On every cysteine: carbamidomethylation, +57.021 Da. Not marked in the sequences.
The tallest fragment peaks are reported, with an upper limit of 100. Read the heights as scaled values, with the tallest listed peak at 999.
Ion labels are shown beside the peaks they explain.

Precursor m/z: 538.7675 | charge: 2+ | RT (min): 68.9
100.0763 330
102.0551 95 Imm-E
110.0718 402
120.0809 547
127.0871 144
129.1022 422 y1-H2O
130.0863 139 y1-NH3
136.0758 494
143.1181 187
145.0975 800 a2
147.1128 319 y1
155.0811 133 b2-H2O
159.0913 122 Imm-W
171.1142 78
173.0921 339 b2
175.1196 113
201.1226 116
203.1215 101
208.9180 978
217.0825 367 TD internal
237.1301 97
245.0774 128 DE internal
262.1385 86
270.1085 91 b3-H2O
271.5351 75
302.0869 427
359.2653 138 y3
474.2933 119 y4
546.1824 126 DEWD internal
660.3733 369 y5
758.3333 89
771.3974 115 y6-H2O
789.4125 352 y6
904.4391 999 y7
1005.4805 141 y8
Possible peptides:
1) ATDEWDLVK, confident, 99%
Calculated mass: 1075.5186 Da
Mass error: +1.7 ppm
Share of listed intensity explained: 55%
Backbone bonds with an ion: 7 of 8
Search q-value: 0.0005
Observed mass: 1075.520 Da

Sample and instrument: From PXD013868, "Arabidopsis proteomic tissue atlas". The material is from Arabidopsis thaliana. The sample: strain: Columbia-0; genotype: wild type. Digestion: trypsin. The instrument was Q Exactive HF, and the fragmentation method was HCD.